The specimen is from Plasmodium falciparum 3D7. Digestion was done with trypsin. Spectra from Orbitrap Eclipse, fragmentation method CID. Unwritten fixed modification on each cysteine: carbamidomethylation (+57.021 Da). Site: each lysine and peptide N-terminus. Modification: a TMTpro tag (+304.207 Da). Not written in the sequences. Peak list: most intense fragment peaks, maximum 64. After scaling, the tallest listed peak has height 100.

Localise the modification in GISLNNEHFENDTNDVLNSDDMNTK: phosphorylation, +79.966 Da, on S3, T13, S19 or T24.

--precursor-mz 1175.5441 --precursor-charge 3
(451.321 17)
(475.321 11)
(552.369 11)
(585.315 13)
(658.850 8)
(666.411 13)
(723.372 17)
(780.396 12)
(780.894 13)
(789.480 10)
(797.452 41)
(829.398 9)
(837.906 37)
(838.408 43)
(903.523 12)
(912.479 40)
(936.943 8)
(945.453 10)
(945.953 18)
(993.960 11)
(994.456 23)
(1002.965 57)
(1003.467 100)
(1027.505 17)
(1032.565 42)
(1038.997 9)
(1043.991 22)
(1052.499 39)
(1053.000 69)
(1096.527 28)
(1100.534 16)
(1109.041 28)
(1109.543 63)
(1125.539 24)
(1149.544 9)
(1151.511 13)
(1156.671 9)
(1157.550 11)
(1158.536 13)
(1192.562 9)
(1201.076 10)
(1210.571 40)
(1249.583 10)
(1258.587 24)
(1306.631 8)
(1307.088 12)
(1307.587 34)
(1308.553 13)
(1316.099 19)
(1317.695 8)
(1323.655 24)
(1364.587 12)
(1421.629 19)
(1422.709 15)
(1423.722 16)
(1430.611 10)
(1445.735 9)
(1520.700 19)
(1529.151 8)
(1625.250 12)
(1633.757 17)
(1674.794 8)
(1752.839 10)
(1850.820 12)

The modified residue is S19: GISLNNEHFENDTNDVLNS[+79.9663]DDMNTK. The modification must be on S19, not on T24, to fit y4 at 797.452, y5 at 912.479 and y6 at 1027.505. Fits S19, not T13: b15(2+) at 1002.965, b16(2+) at 1052.499 and b17(2+) at 1109.041. Agreement with b15(2+) at 1002.965, b7 at 1032.565 and b16(2+) at 1052.499 is found for S19 but not for S3.

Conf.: 99%
Labelled peaks:
1003.47  b15(2+) iso1
1053.00  b16(2+) iso1
1109.54  b17(2+) iso1
1002.97  b15(2+)
838.41  b12(2+) iso1
1032.57  b7
797.45  y4
1210.57  y8-H3PO4
912.48  y5
1052.50  b16(2+)
837.91  b12(2+)
1096.53  y7-H3PO4
1109.04  b17(2+)
1323.66  y9-H3PO4
994.46  b15-NH3(2+)
1043.99  b16-NH3(2+)
1421.63  y9
1520.70  y10
945.95  b14(2+) iso1
723.37  b10(2+)
1027.51  y6
451.32  y1
1100.53  b17-NH3(2+)
666.41  y3
585.32  b8(2+)
780.89  b11(2+) iso1
1308.55  y8
1364.59  b21(2+)
903.52  b6
1850.82  y13
780.40  b11(2+)
552.37  y2
1157.55  b18-NH3(2+)
993.96  b15-H2O(2+)
475.32  b2
789.48  b5
945.45  b14(2+)
1752.84  y13-H3PO4
829.40  b12-NH3(2+)
1445.74  b10
1674.79  b12
936.94  b14-NH3(2+)
658.85  b9(2+)
1529.15  b24-NH3(2+)